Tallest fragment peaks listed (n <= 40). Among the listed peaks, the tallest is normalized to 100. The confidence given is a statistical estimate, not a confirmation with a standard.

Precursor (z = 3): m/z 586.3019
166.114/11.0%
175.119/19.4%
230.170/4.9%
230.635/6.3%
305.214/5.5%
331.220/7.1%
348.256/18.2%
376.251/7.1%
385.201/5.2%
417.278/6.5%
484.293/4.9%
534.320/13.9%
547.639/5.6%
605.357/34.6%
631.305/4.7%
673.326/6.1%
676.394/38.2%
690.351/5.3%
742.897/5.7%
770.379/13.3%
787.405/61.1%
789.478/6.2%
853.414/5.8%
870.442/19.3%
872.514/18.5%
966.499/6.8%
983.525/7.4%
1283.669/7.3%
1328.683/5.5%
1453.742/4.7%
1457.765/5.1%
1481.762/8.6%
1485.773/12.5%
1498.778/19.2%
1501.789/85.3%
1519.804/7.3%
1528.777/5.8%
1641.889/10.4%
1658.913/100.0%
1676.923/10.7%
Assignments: 175.12 [y1 +R]; 331.22 [y2 +R]; 166.11 [y2²⁺]; 230.64 [y3²⁺ +E]; 690.35 [y5 +TE]; 787.41 [y6 +P]; 376.25 [b1 +[+304.2071]-A]; 534.32 [b3 +TG]; 605.36 [b4 +A]; 676.39 [b5 +A]; 789.48 [b6 +L]; 673.33 [y5-NH3]; 770.38 [y6-NH3]; 385.20 [y6-H2O²⁺]; 870.44 [y7-H3PO4]; 983.53 [y8-H3PO4]; 1283.67 [y12-H3PO4]; 872.51 [b7-H3PO4]; 348.26 [a1]; 305.21 [whole tag]
Putative IDs: {"[+304.2071]-ATGAALT[+79.9663]PTEERR": "99%"}
Modified residues: a TMTpro tag on the N-terminus and phosphorylation on T7; Mass error: -0.1 ppm; Intensity explained: 49%; Backbone bonds with an ion: 10 of 12; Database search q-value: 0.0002; Protein: Unconventional myosin-IXb (Myo9b, Q9QY06); Species: Mus musculus; Residues the ladder does not order: T2-G3, T9-E10

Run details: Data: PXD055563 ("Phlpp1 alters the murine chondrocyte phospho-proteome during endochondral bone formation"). The specimen is from Mus musculus. Sample conditions: material: chondrocytes; extract: phosphopeptide enriched (Fe-NTA); fraction: 11. Digest: trypsin. Acquisition instrument: Orbitrap Fusion Lumos.